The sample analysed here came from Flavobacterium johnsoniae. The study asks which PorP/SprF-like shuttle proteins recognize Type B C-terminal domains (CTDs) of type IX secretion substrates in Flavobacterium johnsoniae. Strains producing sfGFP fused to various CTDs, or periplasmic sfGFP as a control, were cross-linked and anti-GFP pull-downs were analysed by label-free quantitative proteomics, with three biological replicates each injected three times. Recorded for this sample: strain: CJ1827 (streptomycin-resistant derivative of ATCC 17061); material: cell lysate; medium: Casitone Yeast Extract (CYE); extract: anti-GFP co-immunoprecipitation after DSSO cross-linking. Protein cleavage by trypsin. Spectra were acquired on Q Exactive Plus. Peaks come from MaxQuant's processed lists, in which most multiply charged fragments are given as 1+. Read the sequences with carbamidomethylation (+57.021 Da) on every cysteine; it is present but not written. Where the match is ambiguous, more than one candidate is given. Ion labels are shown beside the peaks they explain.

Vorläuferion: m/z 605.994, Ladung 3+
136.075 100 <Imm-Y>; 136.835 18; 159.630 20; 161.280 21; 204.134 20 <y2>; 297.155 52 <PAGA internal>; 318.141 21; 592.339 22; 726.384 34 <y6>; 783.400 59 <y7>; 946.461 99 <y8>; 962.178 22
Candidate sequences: {"LFSLPAGAIYGPYVYGK": "good"}
Modified residues: none
Theoretical neutral mass: 1814.9607 Da
Matched intensity: 74%
Backbone bonds with an ion: 4 of 16
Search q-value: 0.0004
Source protein: Periplasmic chaperone PpiD (SAMN05444388_101527, A0A1M6QR55)
Position in protein: 312-328
Measured neutral mass: 1814.960 Da
Order not fixed by the main ion series: L1-I9, P12-Y15, G16-K17